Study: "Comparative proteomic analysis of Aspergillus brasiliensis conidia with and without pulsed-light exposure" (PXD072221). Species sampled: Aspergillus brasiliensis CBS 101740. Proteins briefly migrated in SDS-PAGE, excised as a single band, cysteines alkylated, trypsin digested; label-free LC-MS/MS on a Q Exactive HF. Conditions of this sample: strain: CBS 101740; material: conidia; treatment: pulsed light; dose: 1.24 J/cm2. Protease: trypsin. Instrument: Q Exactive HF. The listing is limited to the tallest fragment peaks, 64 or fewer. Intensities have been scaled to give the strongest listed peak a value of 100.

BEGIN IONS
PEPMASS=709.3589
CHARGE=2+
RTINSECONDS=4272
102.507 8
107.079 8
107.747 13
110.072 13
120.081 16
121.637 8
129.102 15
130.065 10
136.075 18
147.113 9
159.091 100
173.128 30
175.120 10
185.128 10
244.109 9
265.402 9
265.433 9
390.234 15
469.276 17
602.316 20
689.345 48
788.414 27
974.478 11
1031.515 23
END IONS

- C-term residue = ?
  K (lysine).

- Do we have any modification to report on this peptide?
  No modification to report.

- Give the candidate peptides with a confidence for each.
  SLWGWVSPDATAK
Est. probability: 99%

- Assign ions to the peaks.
  imm(W): 159.091
y7: 689.345
a2: 173.128
y8: 788.414
y10: 1031.515
y6: 602.316
y4: 390.234
y1-H2O: 129.102
internal WG: 244.109
y1: 147.113

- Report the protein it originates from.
  NAD-dependent epimerase/dehydratase domain-containing protein (ASPBRDRAFT_39549, A0A1L9US23), residues 240 to 252.

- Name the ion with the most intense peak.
  At m/z 159.091: imm(W), corresponding to the immonium ion of tryptophan.

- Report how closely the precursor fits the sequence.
  The deviation from the calculated m/z of 709.3592 is -0.4 ppm.